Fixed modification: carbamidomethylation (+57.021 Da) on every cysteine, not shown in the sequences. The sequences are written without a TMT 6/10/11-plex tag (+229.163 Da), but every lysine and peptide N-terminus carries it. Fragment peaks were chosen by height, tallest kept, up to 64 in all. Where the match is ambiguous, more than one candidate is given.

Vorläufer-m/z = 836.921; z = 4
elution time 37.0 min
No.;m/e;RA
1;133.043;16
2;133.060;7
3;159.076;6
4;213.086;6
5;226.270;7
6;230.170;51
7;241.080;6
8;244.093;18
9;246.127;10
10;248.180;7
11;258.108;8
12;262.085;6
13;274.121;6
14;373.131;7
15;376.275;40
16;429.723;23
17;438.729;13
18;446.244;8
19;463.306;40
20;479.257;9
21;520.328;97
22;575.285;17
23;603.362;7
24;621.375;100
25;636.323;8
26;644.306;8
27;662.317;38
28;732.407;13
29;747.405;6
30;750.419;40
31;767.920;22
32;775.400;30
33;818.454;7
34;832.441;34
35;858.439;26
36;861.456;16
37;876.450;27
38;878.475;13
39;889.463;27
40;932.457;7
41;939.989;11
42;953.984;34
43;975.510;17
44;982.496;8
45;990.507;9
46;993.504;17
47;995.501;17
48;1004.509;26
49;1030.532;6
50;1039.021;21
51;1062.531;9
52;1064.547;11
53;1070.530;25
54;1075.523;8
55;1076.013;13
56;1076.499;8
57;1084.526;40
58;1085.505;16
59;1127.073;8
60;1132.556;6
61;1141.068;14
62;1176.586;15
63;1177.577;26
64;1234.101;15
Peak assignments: immonium C(cam) at 133.043 | int. TG at 159.076 | tag ion at 230.170 | int. EN at 244.093 | int. CL-CO at 246.127 | int. QE at 258.108 | int. TC at 262.085 | int. CL at 274.121 | int. ENE at 373.131 | y(1) at 376.275 | b(2) at 446.244 | y(2) at 463.306 | y(3) at 520.328 | b(3) at 575.285 | y(4)-H2O at 603.362 | y(4) at 621.375 | b(4)-H2O at 644.306 | b(4) at 662.317 | y(5)-H2O at 732.407 | a(5) at 747.405 | y(5) at 750.419 | b(10)(2+) at 767.920 | b(5) at 775.400 | b(11)(2+) at 832.441 | b(6)-H2O at 858.439 | y(6)-NH3 at 861.456 | b(6) at 876.450 | y(6) at 878.475 | b(12)(2+) at 889.463 | b(13)(2+) at 953.984 | b(7) at 975.510 | y(7) at 993.504 | b(14)-H2O(2+) at 995.501 | b(14)(2+) at 1004.509 | y(8) at 1064.547 | b(15)-H2O(2+) at 1075.523 | b(15)-NH3(2+) at 1076.013 | b(15)(2+) at 1084.526 | b(16)-NH3(2+) at 1132.556 | b(16)(2+) at 1141.068 | b(17)(2+) at 1176.586 | b(9) at 1177.577 | b(18)(2+) at 1234.101
Possible peptides:
- SEESITVSDKENETCLADQETGSK, probability 0.99
Modified residues: only the fixed ones | Molecular formula: C129[13C]12H233N32[15N]3O55S | Calculated monoisotopic mass: 3343.6546 Da | Backbone bonds with an ion: 21 of 23 | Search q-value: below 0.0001 | Protein: Zinc finger protein 280D (ZNF280D, Q6N043) | Location: 799-822 | Species: Homo sapiens | Residues whose order the peaks leave open: S1-E2, S8-D9

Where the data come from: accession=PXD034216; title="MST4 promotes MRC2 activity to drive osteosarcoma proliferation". The sample is from Homo sapiens. The sample: strain: SaOS-2; material: osteosarcoma cells; tmt mix: MST4 overexpression and empty vector control, three replicates each. The peptides result from digestion with trypsin. The mass spectrometer used was Orbitrap Fusion, with HCD as the fragmentation method.